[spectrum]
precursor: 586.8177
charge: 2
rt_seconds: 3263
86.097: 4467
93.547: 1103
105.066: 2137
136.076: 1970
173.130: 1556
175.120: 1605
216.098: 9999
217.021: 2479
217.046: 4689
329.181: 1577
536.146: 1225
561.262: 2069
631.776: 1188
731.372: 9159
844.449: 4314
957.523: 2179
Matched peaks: 175.120 [y1] | 561.262 [y5] | 731.372 [y7] | 844.449 [y8] | 957.523 [y9] | 216.098 [b2] | 329.181 [b3] | 86.097 [immonium L/I]
What it could be:
  SQLLGLADEAR (prob. 0.99)
Modified residues: none
Precursor mass error: +1.0 ppm
Matched intensity: 68%
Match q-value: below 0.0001
Protein match: Alpha-galactosidase (aga, P27756)
Residues: 340-350
Organism: Streptococcus mutans
Neutral mass: 1171.621 Da

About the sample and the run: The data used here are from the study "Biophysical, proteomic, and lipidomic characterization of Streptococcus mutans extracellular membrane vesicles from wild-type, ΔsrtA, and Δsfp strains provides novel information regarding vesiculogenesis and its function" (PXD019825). The sample comes from Streptococcus mutans serotype C. Sample conditions: material: cytoplasmic membrane; medium: Terleckyj defined medium; genotype: sfp deletion. The protease here was trypsin. MS instrument: Q Exactive HF.